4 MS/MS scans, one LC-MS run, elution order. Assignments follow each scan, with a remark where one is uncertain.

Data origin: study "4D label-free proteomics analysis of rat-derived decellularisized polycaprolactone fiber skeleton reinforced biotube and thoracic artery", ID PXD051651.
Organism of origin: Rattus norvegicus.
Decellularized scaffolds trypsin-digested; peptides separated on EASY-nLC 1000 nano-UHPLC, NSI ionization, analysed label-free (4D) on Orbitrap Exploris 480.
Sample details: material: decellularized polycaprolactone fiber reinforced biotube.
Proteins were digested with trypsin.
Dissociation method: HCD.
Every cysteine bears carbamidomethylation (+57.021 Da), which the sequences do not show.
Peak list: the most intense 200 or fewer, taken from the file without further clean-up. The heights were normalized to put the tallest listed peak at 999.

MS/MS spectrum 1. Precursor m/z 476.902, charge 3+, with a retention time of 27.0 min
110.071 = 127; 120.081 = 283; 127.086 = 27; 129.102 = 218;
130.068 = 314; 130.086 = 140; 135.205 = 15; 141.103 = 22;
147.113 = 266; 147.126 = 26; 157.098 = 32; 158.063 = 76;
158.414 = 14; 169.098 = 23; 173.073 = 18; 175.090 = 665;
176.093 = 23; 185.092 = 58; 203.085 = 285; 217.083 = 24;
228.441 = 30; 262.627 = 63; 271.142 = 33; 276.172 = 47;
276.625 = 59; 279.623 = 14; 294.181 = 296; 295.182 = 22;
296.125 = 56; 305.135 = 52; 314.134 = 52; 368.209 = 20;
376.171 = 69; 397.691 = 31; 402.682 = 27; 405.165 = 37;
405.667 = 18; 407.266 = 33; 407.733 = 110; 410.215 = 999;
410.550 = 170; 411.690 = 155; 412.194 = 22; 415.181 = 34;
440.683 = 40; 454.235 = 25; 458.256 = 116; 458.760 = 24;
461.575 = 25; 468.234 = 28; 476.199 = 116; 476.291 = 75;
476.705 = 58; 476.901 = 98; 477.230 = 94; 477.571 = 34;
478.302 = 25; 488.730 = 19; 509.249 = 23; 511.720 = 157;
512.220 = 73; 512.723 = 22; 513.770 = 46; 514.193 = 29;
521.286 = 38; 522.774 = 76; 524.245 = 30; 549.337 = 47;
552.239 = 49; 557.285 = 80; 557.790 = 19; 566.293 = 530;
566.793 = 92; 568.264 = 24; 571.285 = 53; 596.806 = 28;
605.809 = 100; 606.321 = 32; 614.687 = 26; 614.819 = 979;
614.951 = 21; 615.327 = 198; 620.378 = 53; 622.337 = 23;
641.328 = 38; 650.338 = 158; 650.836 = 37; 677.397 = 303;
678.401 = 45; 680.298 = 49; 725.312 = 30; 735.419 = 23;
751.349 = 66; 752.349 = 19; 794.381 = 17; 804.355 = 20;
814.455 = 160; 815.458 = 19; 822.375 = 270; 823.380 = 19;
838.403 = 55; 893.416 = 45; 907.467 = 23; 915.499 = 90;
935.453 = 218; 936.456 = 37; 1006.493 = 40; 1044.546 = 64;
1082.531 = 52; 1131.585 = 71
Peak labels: none made
Best candidate: none found

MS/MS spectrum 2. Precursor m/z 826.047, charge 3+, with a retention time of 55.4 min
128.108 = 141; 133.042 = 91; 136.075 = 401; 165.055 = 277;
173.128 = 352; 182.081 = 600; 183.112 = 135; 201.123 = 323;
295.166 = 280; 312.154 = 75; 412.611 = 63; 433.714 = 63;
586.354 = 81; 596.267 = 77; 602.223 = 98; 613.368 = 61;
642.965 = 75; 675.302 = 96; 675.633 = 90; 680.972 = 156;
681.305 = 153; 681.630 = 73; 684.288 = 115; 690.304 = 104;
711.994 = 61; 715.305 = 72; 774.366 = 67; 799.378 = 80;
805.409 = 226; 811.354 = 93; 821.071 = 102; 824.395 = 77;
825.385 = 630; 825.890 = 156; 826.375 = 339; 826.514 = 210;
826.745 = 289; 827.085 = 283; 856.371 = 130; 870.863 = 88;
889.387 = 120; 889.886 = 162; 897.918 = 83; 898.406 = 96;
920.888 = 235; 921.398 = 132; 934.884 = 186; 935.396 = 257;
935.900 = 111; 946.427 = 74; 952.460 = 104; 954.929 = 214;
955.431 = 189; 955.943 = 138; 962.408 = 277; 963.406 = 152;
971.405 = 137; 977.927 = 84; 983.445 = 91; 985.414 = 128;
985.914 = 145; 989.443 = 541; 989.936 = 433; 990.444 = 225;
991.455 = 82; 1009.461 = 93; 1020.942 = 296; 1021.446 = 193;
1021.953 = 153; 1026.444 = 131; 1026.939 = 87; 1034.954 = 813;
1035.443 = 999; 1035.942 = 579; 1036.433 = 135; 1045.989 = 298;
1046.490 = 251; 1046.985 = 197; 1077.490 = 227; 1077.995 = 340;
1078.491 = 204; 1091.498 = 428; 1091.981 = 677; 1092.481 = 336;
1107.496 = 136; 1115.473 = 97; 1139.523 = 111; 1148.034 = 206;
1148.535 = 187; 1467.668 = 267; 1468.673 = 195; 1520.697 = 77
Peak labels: 182.081 = y1 | 295.166 = y2 | 811.354 = y6 | 1009.461 = y8 | 201.123 = b2 | 962.408 = b8 | 1467.668 = b13 | 897.918 = b16^2 | 954.929 = b17^2 | 1034.954 = b18^2 | 1091.498 = b19^2 | 1148.034 = b20^2 | 183.112 = b2-18 | 312.154 = b3-18 | 824.395 = b15-18^2 | 946.427 = b17-17^2 | 1026.444 = b18-17^2 | 1139.523 = b20-17^2 | 173.128 = a2 | 602.223 = internal-PTENC | 715.305 = internal-PTENCL | 133.042 = imm(C(cam)) | 136.075 = imm(Y) | 955.431 = b17^2 isotope | 963.406 = b8 isotope | 1026.939 = b18-17^2 isotope | 1148.535 = b20^2 isotope | 1468.673 = b13 isotope
Best candidate: VTEACTYHPSALHPTENCLLY [very likely, 90%]
Share of listed intensity explained: 32%; Species: Rattus norvegicus; Stretches of unproven order: V1-T2, E3-H8, P9-H13, P14-T15

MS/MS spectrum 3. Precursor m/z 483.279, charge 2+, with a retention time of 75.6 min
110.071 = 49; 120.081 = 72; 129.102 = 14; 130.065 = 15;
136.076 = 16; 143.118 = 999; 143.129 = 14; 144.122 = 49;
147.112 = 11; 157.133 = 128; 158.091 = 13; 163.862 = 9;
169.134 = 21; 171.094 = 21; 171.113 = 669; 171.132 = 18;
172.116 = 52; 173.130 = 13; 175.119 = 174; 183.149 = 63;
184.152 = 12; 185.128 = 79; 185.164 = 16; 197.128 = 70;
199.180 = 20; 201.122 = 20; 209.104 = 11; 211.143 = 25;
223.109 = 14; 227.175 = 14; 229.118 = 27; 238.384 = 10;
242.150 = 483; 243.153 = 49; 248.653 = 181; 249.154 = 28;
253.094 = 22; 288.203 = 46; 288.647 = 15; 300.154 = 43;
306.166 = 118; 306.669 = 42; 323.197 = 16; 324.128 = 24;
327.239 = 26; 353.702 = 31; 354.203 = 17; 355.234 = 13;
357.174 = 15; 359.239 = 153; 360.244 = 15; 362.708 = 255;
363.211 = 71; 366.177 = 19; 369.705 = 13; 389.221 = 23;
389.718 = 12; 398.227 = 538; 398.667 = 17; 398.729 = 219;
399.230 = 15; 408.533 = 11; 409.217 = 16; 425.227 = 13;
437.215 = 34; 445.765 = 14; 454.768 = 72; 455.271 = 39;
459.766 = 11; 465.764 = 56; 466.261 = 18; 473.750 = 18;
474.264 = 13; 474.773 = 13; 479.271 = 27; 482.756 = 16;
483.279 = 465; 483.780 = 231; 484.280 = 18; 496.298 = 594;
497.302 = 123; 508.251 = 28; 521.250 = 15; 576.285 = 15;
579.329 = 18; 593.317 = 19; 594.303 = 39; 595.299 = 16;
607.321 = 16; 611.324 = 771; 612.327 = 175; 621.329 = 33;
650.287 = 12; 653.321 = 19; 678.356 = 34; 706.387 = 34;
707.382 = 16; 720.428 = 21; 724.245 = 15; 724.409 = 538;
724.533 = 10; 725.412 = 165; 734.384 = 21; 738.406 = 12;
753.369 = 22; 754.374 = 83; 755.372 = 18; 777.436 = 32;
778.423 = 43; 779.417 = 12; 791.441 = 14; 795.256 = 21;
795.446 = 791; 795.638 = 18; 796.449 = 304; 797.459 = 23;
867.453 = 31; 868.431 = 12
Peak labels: 175.119 = y1 | 288.203 = y2 | 359.239 = y3 | 496.298 = y4 | 248.653 = y4^2 | 611.324 = y5 | 306.166 = y5^2 | 724.409 = y6 | 362.708 = y6^2 | 795.446 = y7 | 398.227 = y7^2 | 454.768 = y8^2 | 171.113 = b2 | 242.150 = b3 | 355.234 = b4 | 607.321 = b6 | 678.356 = b7 | 791.441 = b8 | 158.091 = y1-17 | 479.271 = y4-17 | 593.317 = y5-18 | 594.303 = y5-17 | 707.382 = y6-17 | 353.702 = y6-18^2 | 777.436 = y7-18 | 778.423 = y7-17 | 389.221 = y7-18^2 | 389.718 = y7-17^2 | 445.765 = y8-18^2 | 143.118 = a2 | 327.239 = a4 | 483.279 = precursor^2 | 157.133 = internal-LA-28 | 185.128 = internal-LA | 201.122 = internal-LD-28 | 209.104 = internal-HA | 229.118 = internal-LD | 253.094 = internal-DH | 300.154 = internal-ALD | 324.128 = internal-DHA | 366.177 = internal-LDH | 437.215 = internal-ALDH | 110.071 = imm(H) | 144.122 = a2 isotope | 172.116 = b2 isotope | 243.153 = b3 isotope | 249.154 = y4^2 isotope | 306.669 = y5^2 isotope | 354.203 = y6-18^2 isotope | 360.244 = y3 isotope | 363.211 = y6^2 isotope | 398.729 = y7^2 isotope | 399.230 = y7^2 2nd isotope | 455.271 = y8^2 isotope | 483.780 = precursor^2 isotope | 484.280 = precursor^2 2nd isotope | 497.302 = y4 isotope | 612.327 = y5 isotope | 725.412 = y6 isotope | 796.449 = y7 isotope
Best candidate: GLALDHALR [near certain, 99%]
Share of listed intensity explained: 88%; Stretches of unproven order: none

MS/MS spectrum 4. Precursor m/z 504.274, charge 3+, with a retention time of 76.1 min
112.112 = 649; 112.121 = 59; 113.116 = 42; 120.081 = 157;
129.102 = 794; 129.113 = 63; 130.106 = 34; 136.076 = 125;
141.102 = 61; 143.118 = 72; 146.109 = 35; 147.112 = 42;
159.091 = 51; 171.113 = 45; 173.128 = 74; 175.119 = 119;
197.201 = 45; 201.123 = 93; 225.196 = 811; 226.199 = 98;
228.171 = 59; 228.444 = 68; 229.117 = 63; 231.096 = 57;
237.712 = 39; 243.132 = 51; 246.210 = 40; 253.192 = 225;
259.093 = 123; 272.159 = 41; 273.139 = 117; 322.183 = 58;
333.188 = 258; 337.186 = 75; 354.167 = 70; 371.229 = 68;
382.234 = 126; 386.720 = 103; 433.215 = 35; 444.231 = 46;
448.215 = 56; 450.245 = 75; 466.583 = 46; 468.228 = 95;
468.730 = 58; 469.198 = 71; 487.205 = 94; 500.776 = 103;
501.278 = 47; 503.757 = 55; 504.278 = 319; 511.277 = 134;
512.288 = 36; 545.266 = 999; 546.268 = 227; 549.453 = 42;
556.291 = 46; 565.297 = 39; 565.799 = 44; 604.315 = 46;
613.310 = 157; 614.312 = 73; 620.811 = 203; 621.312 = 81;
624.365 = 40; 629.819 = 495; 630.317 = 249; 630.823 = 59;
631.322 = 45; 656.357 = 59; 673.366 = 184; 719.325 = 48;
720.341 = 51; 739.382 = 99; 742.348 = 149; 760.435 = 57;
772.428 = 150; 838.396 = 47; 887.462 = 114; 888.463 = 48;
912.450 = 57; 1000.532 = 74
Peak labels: 175.119 = y1 | 333.188 = y3 | 448.215 = y4 | 545.266 = y5 | 273.139 = y5^2 | 673.366 = y6 | 337.186 = y6^2 | 772.428 = y7 | 386.720 = y7^2 | 887.462 = y8 | 444.231 = y8^2 | 1000.532 = y9 | 500.776 = y9^2 | 565.297 = y10^2 | 629.819 = y11^2 | 253.192 = b2 | 382.234 = b3 | 511.277 = b4 | 624.365 = b5 | 739.382 = b6 | 556.291 = y10-18^2 | 620.811 = y11-18^2 | 112.112 = a1 | 225.196 = a2 | 504.278 = precursor^3 | 201.123 = internal-LD-28 | 228.171 = internal-VK | 229.117 = internal-LD | 231.096 = internal-EE-28 | 259.093 = internal-EE | 487.205 = internal-EELD | 129.113 = imm(R) | 113.116 = a1 isotope | 226.199 = a2 isotope | 501.278 = y9^2 isotope | 546.268 = y5 isotope | 565.799 = y10^2 isotope | 621.312 = y11-18^2 isotope | 630.317 = y11^2 isotope | 630.823 = y11^2 2nd isotope | 631.322 = y11^2 3rd isotope | 888.463 = y8 isotope
Best candidate: [Delta:H(2)C(2)]-IIEELDVKPDGTR [very likely, 85%]; or other [long shot, 15%]
Share of listed intensity explained: 68%; Stretches of unproven order: I1-I2, G11-T12